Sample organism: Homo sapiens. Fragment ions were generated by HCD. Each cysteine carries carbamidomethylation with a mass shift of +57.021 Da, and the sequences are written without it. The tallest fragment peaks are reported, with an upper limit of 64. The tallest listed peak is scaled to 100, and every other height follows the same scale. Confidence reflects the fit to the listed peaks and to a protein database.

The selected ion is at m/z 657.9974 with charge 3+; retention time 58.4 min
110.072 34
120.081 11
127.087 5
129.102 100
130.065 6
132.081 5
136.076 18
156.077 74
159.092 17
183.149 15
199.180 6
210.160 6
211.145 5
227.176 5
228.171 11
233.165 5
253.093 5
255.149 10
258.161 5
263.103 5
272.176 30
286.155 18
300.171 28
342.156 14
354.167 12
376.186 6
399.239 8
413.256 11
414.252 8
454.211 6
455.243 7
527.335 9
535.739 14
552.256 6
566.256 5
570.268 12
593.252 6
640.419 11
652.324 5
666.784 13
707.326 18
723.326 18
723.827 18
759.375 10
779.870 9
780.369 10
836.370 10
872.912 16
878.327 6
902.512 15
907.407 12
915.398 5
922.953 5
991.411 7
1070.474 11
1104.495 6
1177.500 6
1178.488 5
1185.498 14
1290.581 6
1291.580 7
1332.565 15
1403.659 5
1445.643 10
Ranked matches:
1) KVWLLFDYAEHDLWH, near certain
Elemental formula: C97H130N22O23 | Calculated mass: 1970.9679 Da | Explained intensity: 74% | Cleavages seen: 13 of 14 | Precursor neutral mass: 1970.970 Da | Stretches of unproven order: K1-V2
Fragment annotation:
m/z 110.072: immonium H
m/z 120.081: immonium F
m/z 136.076: immonium Y
m/z 156.077: y1+
m/z 159.092: immonium W
m/z 199.180: int. LL-CO
m/z 210.160: b2-H2O+
m/z 211.145: b2-NH3+
m/z 227.176: int. LL
m/z 228.171: b2+
m/z 253.093: int. HD
m/z 258.161: int. VW-CO
m/z 263.103: int. FD
m/z 272.176: int. WL-CO
m/z 286.155: int. VW
m/z 300.171: int. WL
m/z 342.156: y2+
m/z 354.167: y5++
m/z 376.186: int. LFD
m/z 399.239: int. VWL
m/z 413.256: int. WLL
m/z 414.252: b3+
m/z 454.211: y7++
m/z 455.243: y3+
m/z 527.335: b4+
m/z 535.739: y8++
m/z 552.256: y4-H2O+
m/z 570.268: y4+
m/z 593.252: y9++
m/z 640.419: b5+
m/z 652.324: prec-NH3+++
m/z 666.784: y10++
m/z 707.326: y5+
m/z 723.326: y11++
m/z 723.827: y11++ isotope
m/z 759.375: b12++
m/z 779.870: y12++
m/z 780.369: y12++ isotope
m/z 836.370: y6+
m/z 872.912: y13++
m/z 902.512: b7+
m/z 907.407: y7+
m/z 1070.474: y8+
m/z 1185.498: y9+
m/z 1332.565: y10+
m/z 1445.643: y11+